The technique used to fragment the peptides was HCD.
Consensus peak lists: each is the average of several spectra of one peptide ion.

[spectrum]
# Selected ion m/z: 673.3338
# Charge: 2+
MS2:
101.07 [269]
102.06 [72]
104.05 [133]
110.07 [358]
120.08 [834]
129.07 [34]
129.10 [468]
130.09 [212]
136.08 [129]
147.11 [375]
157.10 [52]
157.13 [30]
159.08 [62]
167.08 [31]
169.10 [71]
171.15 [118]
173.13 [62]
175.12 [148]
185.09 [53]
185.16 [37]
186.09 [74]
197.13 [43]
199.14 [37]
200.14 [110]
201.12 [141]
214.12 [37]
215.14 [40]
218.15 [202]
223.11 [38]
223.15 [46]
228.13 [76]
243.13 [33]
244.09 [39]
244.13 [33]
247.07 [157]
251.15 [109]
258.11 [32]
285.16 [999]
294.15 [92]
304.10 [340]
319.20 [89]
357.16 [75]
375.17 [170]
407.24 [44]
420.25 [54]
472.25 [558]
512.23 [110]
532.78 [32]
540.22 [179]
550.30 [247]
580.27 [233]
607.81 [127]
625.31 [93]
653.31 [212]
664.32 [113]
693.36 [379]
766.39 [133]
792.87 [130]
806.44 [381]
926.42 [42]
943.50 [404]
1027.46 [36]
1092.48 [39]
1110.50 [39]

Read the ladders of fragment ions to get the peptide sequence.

The precursor's neutral mass is 1344.653 Da, given m/z 673.3338 and charge 2+.

In the y series, reading runs from the C-terminus and begins at water plus a proton (19.018):
y1 147.11: +128.09 = K
y2 218.15: +71.04 = A
y3 319.20: +101.05 = T
y4 420.25: +101.05 = T
y(n) 580.27: +160.02 = a mass that would fit C + G
y(n) 693.36: +113.09 = L/I
y(n) 806.44: +113.08 = L/I
y(n) 943.50: +137.06 = H
From the last y ion to the whole peptide (MH+): 402.16 = a gap, not read here

b series (read from the N-terminus; start 1.007, a proton):
b2 247.07: +246.06 = a mass that would fit D + M
b3 304.10: +57.03 = G
b5 540.22: +236.12 = a mass that would fit H + V
b6 653.31: +113.09 = L/I
b7 766.39: +113.08 = L/I
b(n) 926.42: +160.03 = a mass that would fit C + G

The complement of y 943.50 lies 99.07 from b 304.10: V

These steps get as far as <gap 246.06>GVHLL<gap 160.03>TTAK, leaving the gaps open. Read L as L or I.

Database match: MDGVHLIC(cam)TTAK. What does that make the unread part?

The gap of 246.06 is MD, calculated 246.067.
The gap of 160.03 is C(cam), calculated 160.031.
Whole peptide: calculated 1344.653 Da, measured 1344.653.

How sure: confident
Interpreted peaks: y8++ (472.25) | y1-H2O (129.10) | y8 (943.50) | y7 (806.44) | y6 (693.36) | y1 (147.11) | Imm-H (110.07) | b3 (304.10) | y10++ (550.30) | y5 (580.27) | b6 (653.31) | y1-NH3 (130.09) | y2 (218.15) | b5 (540.22) | int(IC(cam)T) (375.17) | b2 (247.07) | y2-NH3 (201.12) | Imm-M (104.05) | b7 (766.39) | y11++ (607.81) | y2-H2O (200.14) | a5 (512.23) | int(HL) (251.15) | a6 (625.31) | int(GVH) (294.15) | y3 (319.20) | int(IC(cam)T-H2O) (357.16) | y4 (420.25) | int(GV) (157.10) | int(HL-CO) (223.15) | int(GVHL) (407.24) | b8 (926.42) | b10-H2O (1110.50)